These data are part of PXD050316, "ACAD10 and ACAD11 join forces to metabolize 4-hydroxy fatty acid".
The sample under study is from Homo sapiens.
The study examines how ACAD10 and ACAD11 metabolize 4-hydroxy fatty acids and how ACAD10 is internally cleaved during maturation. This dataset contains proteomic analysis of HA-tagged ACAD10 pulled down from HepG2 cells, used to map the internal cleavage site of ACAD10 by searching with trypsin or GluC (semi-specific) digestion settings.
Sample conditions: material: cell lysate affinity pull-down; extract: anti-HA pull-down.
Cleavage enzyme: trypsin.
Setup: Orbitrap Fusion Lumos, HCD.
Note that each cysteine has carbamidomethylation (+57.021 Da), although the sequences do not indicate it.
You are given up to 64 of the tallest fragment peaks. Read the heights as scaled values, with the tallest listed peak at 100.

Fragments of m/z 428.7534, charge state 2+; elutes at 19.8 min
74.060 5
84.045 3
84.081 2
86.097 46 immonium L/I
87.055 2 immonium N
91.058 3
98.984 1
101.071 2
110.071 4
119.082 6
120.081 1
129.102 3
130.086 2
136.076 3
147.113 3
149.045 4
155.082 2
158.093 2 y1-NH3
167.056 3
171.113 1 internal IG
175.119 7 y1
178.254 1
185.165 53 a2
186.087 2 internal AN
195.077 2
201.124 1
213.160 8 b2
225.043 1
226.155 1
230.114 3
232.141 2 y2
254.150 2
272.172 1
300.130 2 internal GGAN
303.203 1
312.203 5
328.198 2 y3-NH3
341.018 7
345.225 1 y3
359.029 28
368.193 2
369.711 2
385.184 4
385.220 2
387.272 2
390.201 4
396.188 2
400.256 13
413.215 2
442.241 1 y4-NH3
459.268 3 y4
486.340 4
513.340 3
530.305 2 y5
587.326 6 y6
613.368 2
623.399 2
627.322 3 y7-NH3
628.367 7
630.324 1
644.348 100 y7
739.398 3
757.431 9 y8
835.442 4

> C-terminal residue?
R, that is, arginine.

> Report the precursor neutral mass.
Applying (m/z − 1.00728) × 2 yields 855.492 Da.

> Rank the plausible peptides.
VIGGANLGR
Assignment confidence: near certain

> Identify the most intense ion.
m/z 644.348, ion y7, the last 7 residues (GGANLGR), charge 1+.

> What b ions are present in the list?
b2.

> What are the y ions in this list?
y1, y2, y3, y4, y5, y6, y7 and y8.